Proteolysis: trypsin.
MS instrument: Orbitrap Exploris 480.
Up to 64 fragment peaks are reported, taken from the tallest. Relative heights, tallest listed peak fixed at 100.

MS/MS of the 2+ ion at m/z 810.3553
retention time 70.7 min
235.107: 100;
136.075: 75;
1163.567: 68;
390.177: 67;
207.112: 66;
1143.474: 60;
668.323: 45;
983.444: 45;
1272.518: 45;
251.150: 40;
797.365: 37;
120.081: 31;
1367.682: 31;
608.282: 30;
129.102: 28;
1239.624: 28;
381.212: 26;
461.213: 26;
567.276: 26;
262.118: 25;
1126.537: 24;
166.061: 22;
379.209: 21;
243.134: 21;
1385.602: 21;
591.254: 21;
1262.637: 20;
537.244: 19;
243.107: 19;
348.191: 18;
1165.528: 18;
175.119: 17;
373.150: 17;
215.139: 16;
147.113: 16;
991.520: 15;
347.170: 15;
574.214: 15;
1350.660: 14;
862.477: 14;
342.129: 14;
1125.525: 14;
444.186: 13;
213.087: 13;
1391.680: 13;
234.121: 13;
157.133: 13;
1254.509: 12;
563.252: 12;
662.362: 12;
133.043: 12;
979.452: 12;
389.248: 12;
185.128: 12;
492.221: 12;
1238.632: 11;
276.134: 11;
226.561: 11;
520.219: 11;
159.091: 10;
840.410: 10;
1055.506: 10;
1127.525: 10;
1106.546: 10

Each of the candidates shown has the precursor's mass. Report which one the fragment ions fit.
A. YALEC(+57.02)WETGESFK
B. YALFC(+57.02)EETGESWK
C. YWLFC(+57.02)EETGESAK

A
Match counts for b and y ions: 12 for A, 5 for B and 1 for C.

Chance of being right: 99%
Ion assignments: 120.08 -> imm F | 129.10 -> y1-H2O | 133.04 -> imm C(cam) | 136.08 -> imm Y | 147.11 -> y1 | 157.13 -> internal AL-CO | 159.09 -> imm W | 185.13 -> internal AL | 207.11 -> a2 | 215.14 -> internal LE-CO | 235.11 -> b2 | 243.13 -> internal LE | 348.19 -> b3 | 381.21 -> y3 | 390.18 -> y7-H2O^2 | 492.22 -> y8^2 | 567.28 -> y5 | 668.32 -> y6 | 797.37 -> y7 | 983.44 -> y8 | 1143.47 -> y9 | 1254.51 -> y10-H2O | 1272.52 -> y10 | 1385.60 -> y11